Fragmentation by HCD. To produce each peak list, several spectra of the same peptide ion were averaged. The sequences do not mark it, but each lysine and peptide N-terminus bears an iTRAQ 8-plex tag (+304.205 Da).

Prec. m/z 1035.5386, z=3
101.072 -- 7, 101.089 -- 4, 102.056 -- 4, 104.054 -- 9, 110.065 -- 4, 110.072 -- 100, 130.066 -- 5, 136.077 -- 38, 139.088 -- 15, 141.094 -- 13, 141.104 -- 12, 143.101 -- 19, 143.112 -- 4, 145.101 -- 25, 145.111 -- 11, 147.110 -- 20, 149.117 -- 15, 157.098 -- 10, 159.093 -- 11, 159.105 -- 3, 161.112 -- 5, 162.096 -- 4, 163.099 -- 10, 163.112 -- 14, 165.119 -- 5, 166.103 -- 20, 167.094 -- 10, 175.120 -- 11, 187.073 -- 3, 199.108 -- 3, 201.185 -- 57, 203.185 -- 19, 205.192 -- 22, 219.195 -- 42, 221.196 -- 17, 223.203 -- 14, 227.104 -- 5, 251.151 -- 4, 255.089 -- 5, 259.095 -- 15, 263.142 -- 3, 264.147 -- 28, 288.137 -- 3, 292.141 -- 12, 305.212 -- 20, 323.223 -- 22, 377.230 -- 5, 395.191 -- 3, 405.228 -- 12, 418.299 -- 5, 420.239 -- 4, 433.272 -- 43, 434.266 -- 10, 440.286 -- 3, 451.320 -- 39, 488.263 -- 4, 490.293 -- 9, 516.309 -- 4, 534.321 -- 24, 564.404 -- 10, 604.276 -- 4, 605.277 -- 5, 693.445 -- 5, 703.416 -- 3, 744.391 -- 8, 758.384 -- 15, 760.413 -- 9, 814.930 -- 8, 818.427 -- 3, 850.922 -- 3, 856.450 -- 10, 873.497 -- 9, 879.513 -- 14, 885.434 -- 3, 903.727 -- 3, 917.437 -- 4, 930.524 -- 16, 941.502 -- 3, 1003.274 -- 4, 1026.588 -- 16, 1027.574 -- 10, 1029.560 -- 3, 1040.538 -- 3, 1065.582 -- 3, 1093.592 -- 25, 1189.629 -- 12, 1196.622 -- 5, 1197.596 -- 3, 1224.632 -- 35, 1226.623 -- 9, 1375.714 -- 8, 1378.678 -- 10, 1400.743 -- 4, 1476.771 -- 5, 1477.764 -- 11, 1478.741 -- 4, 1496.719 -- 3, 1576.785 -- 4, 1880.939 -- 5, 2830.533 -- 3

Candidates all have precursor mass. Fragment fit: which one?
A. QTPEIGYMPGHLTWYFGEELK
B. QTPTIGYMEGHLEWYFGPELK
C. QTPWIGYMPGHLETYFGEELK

QTPEIGYMPGHLTWYFGEELK, listed as A.

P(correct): 99%
Matched peaks: 101.072 immonium Q, 102.056 immonium E, 104.054 immonium M, 110.072 immonium H, 136.077 immonium Y, 159.093 immonium W, 187.073 int GE, 199.108 int TP, 227.104 int PE, 251.151 int HL, 259.095 int EE, 288.137 int TW, 292.141 int PGH, 305.212 tag ion, 405.228 int PGHL, 433.272 b1, 451.320 y1, 516.309 b2-H2O, 534.321 b2, 564.404 y2, 693.445 y3, 758.384 b11^2, 760.413 b4, 814.930 b12^2, 873.497 b5, 879.513 y5, 930.524 b6, 1026.588 y6, 1029.560 precursor-H2O^3, 1065.582 a7, 1093.592 b7, 1189.629 y7, 1196.622 a8, 1197.596 b18-H2O^2, 1224.632 b8, 1375.714 y8, 1378.678 b10, 1476.771 y9